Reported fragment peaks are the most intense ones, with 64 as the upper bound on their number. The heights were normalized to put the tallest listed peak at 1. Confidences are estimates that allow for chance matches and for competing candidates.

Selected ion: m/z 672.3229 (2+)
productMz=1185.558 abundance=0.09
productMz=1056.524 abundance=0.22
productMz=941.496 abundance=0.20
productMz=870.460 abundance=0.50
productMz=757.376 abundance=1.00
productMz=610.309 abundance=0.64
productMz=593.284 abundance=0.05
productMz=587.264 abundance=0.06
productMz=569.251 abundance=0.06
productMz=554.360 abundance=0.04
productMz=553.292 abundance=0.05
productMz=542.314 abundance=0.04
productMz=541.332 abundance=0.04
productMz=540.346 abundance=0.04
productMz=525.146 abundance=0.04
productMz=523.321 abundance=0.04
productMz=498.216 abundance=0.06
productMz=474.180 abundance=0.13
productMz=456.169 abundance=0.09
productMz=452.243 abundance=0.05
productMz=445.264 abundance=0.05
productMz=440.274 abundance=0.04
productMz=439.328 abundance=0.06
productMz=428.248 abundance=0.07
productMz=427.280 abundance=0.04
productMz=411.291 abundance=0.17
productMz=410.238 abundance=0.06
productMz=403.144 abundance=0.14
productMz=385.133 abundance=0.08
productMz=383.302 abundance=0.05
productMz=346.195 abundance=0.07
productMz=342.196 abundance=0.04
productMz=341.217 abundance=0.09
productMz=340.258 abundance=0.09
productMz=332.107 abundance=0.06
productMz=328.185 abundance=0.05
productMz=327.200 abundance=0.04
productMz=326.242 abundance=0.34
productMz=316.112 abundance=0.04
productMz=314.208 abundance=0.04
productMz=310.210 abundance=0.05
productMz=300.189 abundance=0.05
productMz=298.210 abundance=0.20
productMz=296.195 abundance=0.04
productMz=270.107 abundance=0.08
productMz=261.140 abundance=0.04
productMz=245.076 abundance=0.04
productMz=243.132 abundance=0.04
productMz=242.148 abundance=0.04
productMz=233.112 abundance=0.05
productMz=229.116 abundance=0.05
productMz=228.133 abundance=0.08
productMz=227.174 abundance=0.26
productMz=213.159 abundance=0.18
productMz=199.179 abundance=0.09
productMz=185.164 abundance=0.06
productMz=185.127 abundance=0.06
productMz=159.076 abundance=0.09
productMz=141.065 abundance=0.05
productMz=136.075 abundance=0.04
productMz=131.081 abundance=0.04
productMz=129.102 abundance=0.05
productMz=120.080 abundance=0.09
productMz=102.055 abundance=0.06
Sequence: ASEDALFGTMRF-[-0.9840] 0.99
Calculated mass: 1342.6340 Da; Backbone bonds with an ion: 8 of 11; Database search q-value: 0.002; Protein: FMRFamide-like neuropeptides 3 (flp-3, Q23212); Protein positions: 115-126; Species: Caenorhabditis elegans
Interpreted peaks:
| m/z | ion |
|---|---|
| 452.24 | y3 |
| 553.29 | y4 |
| 610.31 | y5 |
| 757.38 | y6 |
| 870.46 | y7 |
| 941.50 | y8 |
| 1056.52 | y9 |
| 1185.56 | y10 |
| 593.28 | y10^2+ |
| 159.08 | b2 |
| 403.14 | b4 |
| 474.18 | b5 |
| 587.26 | b6 |
| 141.07 | b2-H2O |
| 270.11 | b3-H2O |
| 385.13 | b4-H2O |
| 456.17 | b5-H2O |
| 569.25 | b6-H2O |
| 131.08 | a2 |
| 185.13 | internal-AL |
| 245.08 | internal-ED |
| 316.11 | internal-EDA |
| 332.11 | internal-SED |
| 102.06 | E immonium |
| 120.08 | F immonium |

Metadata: The analysed material came from Caenorhabditis elegans. Recorded for this sample: material: whole worms (adult hermaphrodites); time: day 2 of adulthood; medium: liquid culture with E. coli OP50; extract: methanol/water/acetic acid peptide extract, delipidated, size-excluded, C18 desalted. The peptides were analyzed without enzymatic digestion. Instrument = Q Exactive.